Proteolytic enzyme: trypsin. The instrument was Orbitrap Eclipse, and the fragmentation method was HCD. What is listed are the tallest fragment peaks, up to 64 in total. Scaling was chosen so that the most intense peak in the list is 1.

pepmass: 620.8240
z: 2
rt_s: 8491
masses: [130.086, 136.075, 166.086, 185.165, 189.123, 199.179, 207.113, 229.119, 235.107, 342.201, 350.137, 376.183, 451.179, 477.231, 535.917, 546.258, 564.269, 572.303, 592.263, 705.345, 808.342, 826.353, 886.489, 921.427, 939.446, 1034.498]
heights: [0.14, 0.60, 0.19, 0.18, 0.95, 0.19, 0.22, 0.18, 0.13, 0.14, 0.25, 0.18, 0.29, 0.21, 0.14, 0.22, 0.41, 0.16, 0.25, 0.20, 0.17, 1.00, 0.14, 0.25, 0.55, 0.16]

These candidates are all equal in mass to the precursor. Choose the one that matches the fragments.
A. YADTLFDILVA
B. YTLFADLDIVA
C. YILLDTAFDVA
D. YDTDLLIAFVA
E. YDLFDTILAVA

Option A, YADTLFDILVA. Compare the matched b and y ions: 7 for A, 2 for B, 1 for C, 1 for D and 1 for E.

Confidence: 99%
Annotated peaks: 136.075 immonium Y, 189.123 y2, 207.113 a2, 229.119 int DI, 235.107 b2, 342.201 int DIL, 350.137 b3, 376.183 int LFD, 451.179 b4, 477.231 int DTLF, 546.258 b5-H2O, 564.269 b5, 808.342 b7-H2O, 826.353 b7, 921.427 b8-H2O, 939.446 b8